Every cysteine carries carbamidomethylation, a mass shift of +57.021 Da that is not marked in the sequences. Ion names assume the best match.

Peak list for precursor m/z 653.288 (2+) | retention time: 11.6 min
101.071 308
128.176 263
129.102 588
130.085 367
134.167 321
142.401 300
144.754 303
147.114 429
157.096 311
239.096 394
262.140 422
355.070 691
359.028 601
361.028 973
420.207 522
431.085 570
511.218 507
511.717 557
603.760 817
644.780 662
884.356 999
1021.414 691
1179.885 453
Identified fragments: [(884.356, "y8"), (603.760, "y11++"), (1021.414, "y9"), (644.780, "precursor-NH3++"), (129.102, "a2"), (511.717, "y9++ iso1"), (420.207, "y4"), (511.218, "y9++"), (147.114, "y1"), (262.140, "y2"), (130.085, "y1-NH3"), (157.096, "b2"), (101.071, "imm(Q)")]
Best hit: VGQHDAYDSADK
ID confidence: 99%
PTMs: none; Molecular formula: C54H80N16O22; Calculated monoisotopic mass: 1304.5633 Da; Backbone bonds with an ion: 7 of 11; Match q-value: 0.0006; Neutral mass: 1304.561 Da; Order taken from the database: D5-D8, S9-A10

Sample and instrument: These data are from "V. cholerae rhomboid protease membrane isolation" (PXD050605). The specimen is from Vibrio cholerae O1 biovar El Tor str. N16961. Experimental condition: strain: N16961; material: membrane fraction; fraction: gel band 10. Protein digestion was performed with trypsin. Instrument for these spectra: Orbitrap Fusion Lumos.